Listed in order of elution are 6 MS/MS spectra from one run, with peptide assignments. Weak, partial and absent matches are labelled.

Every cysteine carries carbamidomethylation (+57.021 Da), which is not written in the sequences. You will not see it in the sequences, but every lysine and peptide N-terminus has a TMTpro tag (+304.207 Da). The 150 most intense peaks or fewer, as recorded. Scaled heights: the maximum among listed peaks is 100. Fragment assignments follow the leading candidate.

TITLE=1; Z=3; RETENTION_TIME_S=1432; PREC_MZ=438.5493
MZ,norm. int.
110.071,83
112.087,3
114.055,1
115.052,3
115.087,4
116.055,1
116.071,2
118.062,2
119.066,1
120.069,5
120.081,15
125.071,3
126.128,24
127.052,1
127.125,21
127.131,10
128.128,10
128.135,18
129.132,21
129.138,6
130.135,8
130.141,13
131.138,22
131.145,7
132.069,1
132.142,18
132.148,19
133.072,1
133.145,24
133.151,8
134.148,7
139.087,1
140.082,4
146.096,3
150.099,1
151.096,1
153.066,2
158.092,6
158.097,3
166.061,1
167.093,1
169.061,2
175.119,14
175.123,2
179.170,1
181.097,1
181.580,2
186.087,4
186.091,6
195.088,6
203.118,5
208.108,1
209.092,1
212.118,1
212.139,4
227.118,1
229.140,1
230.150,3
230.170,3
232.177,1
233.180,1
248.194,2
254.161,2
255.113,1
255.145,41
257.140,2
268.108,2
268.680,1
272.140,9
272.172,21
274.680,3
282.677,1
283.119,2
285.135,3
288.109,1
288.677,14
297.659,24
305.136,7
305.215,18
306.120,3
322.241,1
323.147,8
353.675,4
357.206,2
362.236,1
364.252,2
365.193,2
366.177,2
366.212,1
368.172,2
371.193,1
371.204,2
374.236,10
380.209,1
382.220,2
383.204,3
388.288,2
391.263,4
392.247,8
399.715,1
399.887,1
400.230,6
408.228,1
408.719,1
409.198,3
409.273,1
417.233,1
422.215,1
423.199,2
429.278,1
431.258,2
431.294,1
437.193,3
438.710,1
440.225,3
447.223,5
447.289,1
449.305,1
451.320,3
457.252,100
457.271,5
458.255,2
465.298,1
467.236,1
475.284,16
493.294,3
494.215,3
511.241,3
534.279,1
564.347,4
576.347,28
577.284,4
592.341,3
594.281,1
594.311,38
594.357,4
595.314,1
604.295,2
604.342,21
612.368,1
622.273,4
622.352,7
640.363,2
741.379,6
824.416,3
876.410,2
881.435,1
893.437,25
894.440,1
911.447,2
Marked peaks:
110.071  imm H
112.087  imm R-NH3
120.081  imm F
126.128  tag reporter
127.125  tag reporter
127.131  tag reporter
128.128  tag reporter
128.135  tag reporter
129.132  tag reporter
129.138  tag reporter
130.135  tag reporter
130.141  tag reporter
131.138  tag reporter
131.145  tag reporter
132.142  tag reporter
132.148  tag reporter
133.145  tag reporter
133.151  tag reporter
134.148  tag reporter
158.092  y_1-NH3
167.093  int(HG-CO)
175.119  y_1
186.087  int(GQ)
195.088  int(HG)
254.161  y_2-H2O
255.145  y_2-NH3
257.140  int(FH-CO)
272.172  y_2
285.135  int(FH)
297.659  y_5++
305.215  tag ion
323.147  int(HGQ)
364.252  a_1
371.193  y_6++
380.209  b_4-H3PO4++
382.220  y_3-H2O
383.204  y_3-NH3
392.247  b_1
400.230  y_3
408.719  b_5-H3PO4++
440.225  y_4-NH3
457.252  y_4
458.255  y_4 isotope
475.284  b_2-H3PO4
577.284  y_5-NH3
594.311  y_5
595.314  y_5 isotope
622.352  b_3-H3PO4
741.379  y_6
824.416  y_7-H3PO4
Proposed peptide: ST[Phospho]FHGQPR (confidence 90%) or S[Phospho]TFHGQPR (confidence 10%)
Explained intensity: 69%

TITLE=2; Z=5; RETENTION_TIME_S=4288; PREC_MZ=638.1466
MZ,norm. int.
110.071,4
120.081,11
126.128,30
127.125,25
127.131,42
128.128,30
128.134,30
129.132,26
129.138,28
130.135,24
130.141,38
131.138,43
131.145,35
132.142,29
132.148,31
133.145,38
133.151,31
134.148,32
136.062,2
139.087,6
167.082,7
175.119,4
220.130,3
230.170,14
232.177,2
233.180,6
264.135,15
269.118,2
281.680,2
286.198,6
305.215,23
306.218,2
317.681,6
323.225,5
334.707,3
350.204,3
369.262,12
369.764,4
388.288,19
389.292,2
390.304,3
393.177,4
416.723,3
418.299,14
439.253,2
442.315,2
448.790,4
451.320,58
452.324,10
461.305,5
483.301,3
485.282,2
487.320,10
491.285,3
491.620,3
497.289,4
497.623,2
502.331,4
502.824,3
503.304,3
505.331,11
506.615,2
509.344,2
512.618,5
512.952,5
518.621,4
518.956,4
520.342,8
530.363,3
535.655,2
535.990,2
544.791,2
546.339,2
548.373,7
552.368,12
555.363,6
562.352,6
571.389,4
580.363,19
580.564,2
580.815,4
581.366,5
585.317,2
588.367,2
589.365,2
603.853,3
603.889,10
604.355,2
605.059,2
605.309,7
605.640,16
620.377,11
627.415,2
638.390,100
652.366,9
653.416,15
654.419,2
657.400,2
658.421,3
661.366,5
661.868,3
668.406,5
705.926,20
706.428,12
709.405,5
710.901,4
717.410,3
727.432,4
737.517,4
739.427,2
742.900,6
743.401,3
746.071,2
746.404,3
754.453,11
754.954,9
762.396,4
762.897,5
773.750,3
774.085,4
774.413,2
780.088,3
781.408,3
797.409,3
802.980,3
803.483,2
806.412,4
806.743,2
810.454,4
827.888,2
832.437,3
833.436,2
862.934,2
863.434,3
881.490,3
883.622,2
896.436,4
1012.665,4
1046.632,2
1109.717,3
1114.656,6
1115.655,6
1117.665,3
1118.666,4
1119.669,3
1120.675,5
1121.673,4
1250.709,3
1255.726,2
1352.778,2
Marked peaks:
126.128  tag reporter
127.125  tag reporter
127.131  tag reporter
128.128  tag reporter
128.134  tag reporter
129.132  tag reporter
129.138  tag reporter
130.135  tag reporter
130.141  tag reporter
131.138  tag reporter
131.145  tag reporter
132.142  tag reporter
132.148  tag reporter
133.145  tag reporter
133.151  tag reporter
134.148  tag reporter
281.680  y_2-H2O++
305.215  tag ion
306.218  tag ion isotope
390.304  a_1
418.299  b_1
451.320  y_1
452.324  y_1 isotope
487.320  b_2-H2O
503.304  y_8+++
505.331  b_2
535.655  y_9+++
535.990  y_9+++ isotope
562.352  y_2-H2O
580.363  y_2
581.366  y_2 isotope
588.367  b_3-CH4SO
627.415  int(PPK)
652.366  b_3
657.400  y_6++
705.926  y_7++
706.428  y_7++ isotope
709.405  y_3
717.410  b_4-CH4SO
742.900  b_8-H3PO4++
743.401  b_8-H3PO4++ isotope
754.453  y_8++
754.954  y_8++ isotope
781.408  b_4
802.980  y_9++
803.483  y_9++ isotope
810.454  y_4
832.437  b_5-CH4SO
833.436  b_5-CH4SO isotope
881.490  y_5
896.436  b_5
Proposed peptide: LSM[Oxidation]EDSKS[Phospho]PPPKATEEK (confidence 75%) or LSM[Oxidation]EDS[Phospho]KSPPPKATEEK (confidence 25%)

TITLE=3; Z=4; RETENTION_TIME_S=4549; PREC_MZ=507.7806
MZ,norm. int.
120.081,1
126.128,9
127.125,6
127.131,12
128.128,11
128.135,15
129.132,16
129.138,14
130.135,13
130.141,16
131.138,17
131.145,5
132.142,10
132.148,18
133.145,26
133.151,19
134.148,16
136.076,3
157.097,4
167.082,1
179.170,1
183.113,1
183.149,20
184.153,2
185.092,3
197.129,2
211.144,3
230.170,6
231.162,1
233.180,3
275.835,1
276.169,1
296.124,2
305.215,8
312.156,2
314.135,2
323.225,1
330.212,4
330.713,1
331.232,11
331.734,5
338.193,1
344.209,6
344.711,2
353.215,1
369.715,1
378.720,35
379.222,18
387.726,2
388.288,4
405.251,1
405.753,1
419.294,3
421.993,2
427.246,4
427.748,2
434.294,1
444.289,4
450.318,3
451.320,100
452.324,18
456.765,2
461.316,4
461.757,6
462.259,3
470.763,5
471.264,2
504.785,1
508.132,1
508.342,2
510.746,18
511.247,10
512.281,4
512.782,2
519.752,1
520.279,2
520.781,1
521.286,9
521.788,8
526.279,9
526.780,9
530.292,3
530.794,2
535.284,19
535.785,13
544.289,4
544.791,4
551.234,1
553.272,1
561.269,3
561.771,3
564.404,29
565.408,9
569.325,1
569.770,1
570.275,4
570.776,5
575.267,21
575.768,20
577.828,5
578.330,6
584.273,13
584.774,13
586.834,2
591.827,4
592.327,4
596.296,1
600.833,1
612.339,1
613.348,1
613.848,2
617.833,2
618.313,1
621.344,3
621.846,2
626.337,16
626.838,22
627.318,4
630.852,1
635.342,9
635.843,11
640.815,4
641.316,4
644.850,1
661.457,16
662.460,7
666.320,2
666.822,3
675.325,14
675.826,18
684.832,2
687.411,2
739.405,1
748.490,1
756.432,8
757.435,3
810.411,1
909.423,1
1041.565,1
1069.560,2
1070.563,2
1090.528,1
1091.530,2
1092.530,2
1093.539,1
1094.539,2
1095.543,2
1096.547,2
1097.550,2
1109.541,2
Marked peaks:
126.128  tag reporter
127.125  tag reporter
127.131  tag reporter
128.128  tag reporter
128.135  tag reporter
129.132  tag reporter
129.138  tag reporter
130.135  tag reporter
130.141  tag reporter
131.138  tag reporter
131.145  tag reporter
132.142  tag reporter
132.148  tag reporter
133.145  tag reporter
133.151  tag reporter
134.148  tag reporter
157.097  int(PS-CO)
167.082  int(PS-H2O)
183.149  int(PI-CO)
184.153  int(PI-CO) isotope
185.092  int(PS)
211.144  int(PI)
231.162  b_1++
296.124  int(PSE-H2O)
305.215  tag ion
314.135  int(PSE)
331.232  y_3++
331.734  y_3++ isotope
344.209  b_3++
344.711  b_3++ isotope
378.720  b_4-H3PO4++
379.222  b_4-H3PO4++ isotope
427.246  b_5-H3PO4++
427.748  b_5-H3PO4++ isotope
434.294  y_1-NH3
451.320  y_1
452.324  y_1 isotope
461.316  b_1
470.763  b_6-H3PO4++
471.264  b_6-H3PO4++ isotope
510.746  b_6-H2O++
511.247  b_6-H2O++ isotope
519.752  b_6++
535.284  b_7-H3PO4++
535.785  b_7-H3PO4++ isotope
564.404  y_2
565.408  y_2 isotope
575.267  b_7-H2O++
575.768  b_7-H2O++ isotope
584.273  b_7++
584.774  b_7++ isotope
591.827  b_8-H3PO4++
592.327  b_8-H3PO4++ isotope
635.342  b_9-H3PO4++
635.843  b_9-H3PO4++ isotope
640.815  b_8++
641.316  b_8++ isotope
661.457  y_3
662.460  y_3 isotope
675.325  b_9-H2O++
675.826  b_9-H2O++ isotope
687.411  b_3
748.490  y_4
756.432  b_4-H3PO4
757.435  b_4-H3PO4 isotope
1069.560  b_7-H3PO4
1070.563  b_7-H3PO4 isotope
Proposed peptide: RPES[Phospho]PSEISPIK (confidence 98%)
Explained intensity: 76%

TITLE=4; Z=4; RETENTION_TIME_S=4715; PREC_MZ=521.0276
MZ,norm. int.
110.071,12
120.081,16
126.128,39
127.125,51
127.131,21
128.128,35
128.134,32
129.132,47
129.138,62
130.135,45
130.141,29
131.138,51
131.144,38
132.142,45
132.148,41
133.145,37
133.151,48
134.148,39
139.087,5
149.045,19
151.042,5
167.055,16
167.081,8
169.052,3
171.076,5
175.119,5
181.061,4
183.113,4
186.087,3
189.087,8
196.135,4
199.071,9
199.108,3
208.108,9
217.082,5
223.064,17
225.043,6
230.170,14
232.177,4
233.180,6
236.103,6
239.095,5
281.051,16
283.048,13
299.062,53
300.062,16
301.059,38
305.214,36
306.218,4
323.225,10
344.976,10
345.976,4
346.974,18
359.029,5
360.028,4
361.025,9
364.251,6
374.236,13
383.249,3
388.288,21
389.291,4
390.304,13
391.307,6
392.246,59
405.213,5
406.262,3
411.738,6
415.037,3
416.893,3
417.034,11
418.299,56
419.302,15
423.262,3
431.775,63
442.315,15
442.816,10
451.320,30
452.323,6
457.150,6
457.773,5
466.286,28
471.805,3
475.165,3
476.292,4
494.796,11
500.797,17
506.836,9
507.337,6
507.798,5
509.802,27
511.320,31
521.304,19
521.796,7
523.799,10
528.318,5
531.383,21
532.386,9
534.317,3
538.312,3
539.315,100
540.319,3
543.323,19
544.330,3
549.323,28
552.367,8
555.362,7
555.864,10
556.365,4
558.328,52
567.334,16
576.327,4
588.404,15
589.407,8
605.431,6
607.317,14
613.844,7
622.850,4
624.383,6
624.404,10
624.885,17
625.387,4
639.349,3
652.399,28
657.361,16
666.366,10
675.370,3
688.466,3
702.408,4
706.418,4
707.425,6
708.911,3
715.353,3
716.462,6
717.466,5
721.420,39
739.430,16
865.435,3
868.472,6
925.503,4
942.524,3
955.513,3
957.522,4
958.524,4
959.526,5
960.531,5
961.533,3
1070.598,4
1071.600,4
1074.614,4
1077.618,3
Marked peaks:
120.081  imm F
126.128  tag reporter
127.125  tag reporter
127.131  tag reporter
128.128  tag reporter
128.134  tag reporter
129.132  tag reporter
129.138  tag reporter
130.135  tag reporter
130.141  tag reporter
131.138  tag reporter
131.144  tag reporter
132.142  tag reporter
132.148  tag reporter
133.145  tag reporter
133.151  tag reporter
134.148  tag reporter
305.214  tag ion
306.218  tag ion isotope
364.251  a_1
383.249  y_4++
392.246  b_1
405.213  y_8+++
423.262  y_5-NH3++
431.775  y_5++
451.320  y_1
452.323  y_1 isotope
466.286  y_6-H3PO4++
509.802  y_7-H3PO4++
511.320  a_2
539.315  b_2
540.319  b_2 isotope
552.367  y_2
558.328  y_8-H3PO4++
607.317  y_8++
622.850  y_9-H3PO4++
624.404  a_3
652.399  b_3
666.366  y_10-H3PO4++
715.353  y_10++
721.420  b_4-H2O
739.430  b_4
868.472  b_5
Proposed peptide: SFLSEPSS[Phospho]PGRTK (confidence 98%)
Explained intensity: 57%

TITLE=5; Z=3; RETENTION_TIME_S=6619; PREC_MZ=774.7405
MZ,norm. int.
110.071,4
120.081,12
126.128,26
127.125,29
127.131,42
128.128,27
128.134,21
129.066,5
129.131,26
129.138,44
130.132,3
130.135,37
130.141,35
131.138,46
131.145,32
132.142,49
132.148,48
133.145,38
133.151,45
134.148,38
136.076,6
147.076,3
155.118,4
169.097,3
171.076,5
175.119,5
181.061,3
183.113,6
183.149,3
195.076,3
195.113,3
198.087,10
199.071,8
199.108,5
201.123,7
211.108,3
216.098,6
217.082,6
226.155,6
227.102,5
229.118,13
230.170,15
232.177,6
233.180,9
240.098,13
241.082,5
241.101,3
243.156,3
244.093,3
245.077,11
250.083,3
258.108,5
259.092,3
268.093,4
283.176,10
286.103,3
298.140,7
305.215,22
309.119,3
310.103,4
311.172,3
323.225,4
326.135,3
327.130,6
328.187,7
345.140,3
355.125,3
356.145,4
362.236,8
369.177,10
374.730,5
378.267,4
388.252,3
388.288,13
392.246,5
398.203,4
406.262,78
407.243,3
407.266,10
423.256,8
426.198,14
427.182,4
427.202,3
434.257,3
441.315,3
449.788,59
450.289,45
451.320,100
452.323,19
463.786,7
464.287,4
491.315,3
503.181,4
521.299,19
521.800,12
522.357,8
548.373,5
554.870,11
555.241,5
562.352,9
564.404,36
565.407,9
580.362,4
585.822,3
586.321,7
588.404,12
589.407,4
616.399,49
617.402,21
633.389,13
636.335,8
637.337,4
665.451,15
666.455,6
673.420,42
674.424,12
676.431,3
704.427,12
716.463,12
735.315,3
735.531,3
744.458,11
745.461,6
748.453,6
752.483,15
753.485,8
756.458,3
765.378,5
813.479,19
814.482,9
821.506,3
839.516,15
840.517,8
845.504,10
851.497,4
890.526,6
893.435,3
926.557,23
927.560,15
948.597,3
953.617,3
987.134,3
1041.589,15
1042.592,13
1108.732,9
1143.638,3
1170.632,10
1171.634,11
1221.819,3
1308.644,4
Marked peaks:
126.128  tag reporter
127.125  tag reporter
127.131  tag reporter
128.128  tag reporter
128.134  tag reporter
129.066  int(GA)
129.131  tag reporter
129.138  tag reporter
130.132  tag reporter
130.135  tag reporter
130.141  tag reporter
131.138  tag reporter
131.145  tag reporter
132.142  tag reporter
132.148  tag reporter
133.145  tag reporter
133.151  tag reporter
134.148  tag reporter
198.087  int(QS-H2O)
201.123  int(LD-CO)
216.098  int(QS)
217.082  int(DE-CO)
229.118  int(LD)
240.098  int(EQ-H2O)
241.101  int(EQ-H2O) isotope
245.077  int(DE)
258.108  int(EQ)
305.215  tag ion
327.130  int(EQS-H2O)
345.140  int(EQS)
378.267  a_1
406.262  b_1
407.266  b_1 isotope
451.320  y_1
452.323  y_1 isotope
564.404  y_2
565.407  y_2 isotope
588.404  a_3
589.407  a_3 isotope
616.399  b_3
617.402  b_3 isotope
665.451  y_3
666.455  y_3 isotope
673.420  b_4
674.424  b_4 isotope
716.463  a_5
744.458  b_5
745.461  b_5 isotope
752.483  y_4
753.485  y_4 isotope
813.479  b_6-H3PO4
814.482  b_6-H3PO4 isotope
821.506  y_5-H2O
839.516  y_5
840.517  y_5 isotope
926.557  y_6
927.560  y_6 isotope
1041.589  b_8-H3PO4
1042.592  b_8-H3PO4 isotope
1170.632  b_9-H3PO4
1171.634  b_9-H3PO4 isotope
Proposed peptide: TPLGAS[Phospho]LDEQSSSTLK (confidence 99%)
Explained intensity: 69%

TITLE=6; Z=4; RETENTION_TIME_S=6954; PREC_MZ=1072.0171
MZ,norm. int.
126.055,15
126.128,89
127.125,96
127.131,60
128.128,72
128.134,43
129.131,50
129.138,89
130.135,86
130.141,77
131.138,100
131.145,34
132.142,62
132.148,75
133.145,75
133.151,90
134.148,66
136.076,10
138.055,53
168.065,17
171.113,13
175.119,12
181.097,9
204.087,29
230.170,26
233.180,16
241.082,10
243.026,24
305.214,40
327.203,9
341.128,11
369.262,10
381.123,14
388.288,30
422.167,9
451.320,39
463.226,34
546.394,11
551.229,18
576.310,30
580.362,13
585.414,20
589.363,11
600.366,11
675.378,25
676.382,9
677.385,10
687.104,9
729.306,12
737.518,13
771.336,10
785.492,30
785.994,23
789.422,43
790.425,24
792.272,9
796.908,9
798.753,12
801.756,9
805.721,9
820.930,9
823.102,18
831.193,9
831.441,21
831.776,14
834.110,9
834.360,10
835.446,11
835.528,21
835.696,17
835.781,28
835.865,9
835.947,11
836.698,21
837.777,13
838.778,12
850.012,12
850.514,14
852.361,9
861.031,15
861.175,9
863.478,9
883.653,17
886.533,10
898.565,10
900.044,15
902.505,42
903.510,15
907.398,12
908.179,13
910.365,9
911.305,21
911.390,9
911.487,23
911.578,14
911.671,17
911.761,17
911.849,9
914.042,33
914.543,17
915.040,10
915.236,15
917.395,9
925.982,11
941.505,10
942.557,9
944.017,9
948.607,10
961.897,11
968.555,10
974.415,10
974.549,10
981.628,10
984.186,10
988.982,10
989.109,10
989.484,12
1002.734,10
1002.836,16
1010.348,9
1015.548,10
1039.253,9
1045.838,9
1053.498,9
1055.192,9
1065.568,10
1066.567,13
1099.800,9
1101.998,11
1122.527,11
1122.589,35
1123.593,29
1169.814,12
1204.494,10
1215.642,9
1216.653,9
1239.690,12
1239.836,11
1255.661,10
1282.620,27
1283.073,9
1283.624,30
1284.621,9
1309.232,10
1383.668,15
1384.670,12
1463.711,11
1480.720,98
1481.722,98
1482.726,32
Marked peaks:
126.128  tag reporter
127.125  tag reporter
127.131  tag reporter
128.128  tag reporter
128.134  tag reporter
129.131  tag reporter
129.138  tag reporter
130.135  tag reporter
130.141  tag reporter
131.138  tag reporter
131.145  tag reporter
132.142  tag reporter
132.148  tag reporter
133.145  tag reporter
133.151  tag reporter
134.148  tag reporter
136.076  imm Y
175.119  y_1
305.214  tag ion
327.203  int(LNV)
369.262  b_1++
381.123  int(CGY)
463.226  y_4
576.310  y_5
585.414  b_2++
675.378  y_6
676.382  y_6 isotope
737.518  b_1
785.492  b_6++
785.994  b_6++ isotope
789.422  y_7
790.425  y_7 isotope
850.012  b_7++
850.514  b_7++ isotope
902.505  y_8
903.510  y_8 isotope
914.042  b_8++
914.543  b_8++ isotope
915.040  b_8++ 2nd isotope
1065.568  y_9
1066.567  y_9 isotope
1122.589  y_10
1123.593  y_10 isotope
1169.814  b_2
1282.620  y_11
1283.624  y_11 isotope
1284.621  y_11 2nd isotope
1383.668  y_12
1384.670  y_12 isotope
1480.720  y_13
1481.722  y_13 isotope
1482.726  y_13 2nd isotope
Proposed peptide: KKPSTDEQTS[Phospho]S[Phospho]AEEDVPTCGYLNVLSNSR (confidence 45%) or KKPSTDEQT[Phospho]S[Phospho]SAEEDVPTCGYLNVLSNSR (confidence 25%) or KKPSTDEQT[Phospho]SS[Phospho]AEEDVPTCGYLNVLSNSR (confidence 25%)

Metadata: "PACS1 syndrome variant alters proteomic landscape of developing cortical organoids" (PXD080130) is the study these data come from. The sample analysed here came from Homo sapiens. Organoids were sonicated and digested with trypsin on S-Traps, then labelled in five TMTpro 16-plexes with a pooled reference channel. Peptides were split for high-pH reverse-phase fractionation (8 fractions) and Fe-NTA phosphopeptide enrichment (5 fractions), then analysed on an Orbitrap Fusion Lumos. The sample: material: cortical organoids. Proteins were digested with trypsin. Acquired on Orbitrap Fusion Lumos with HCD.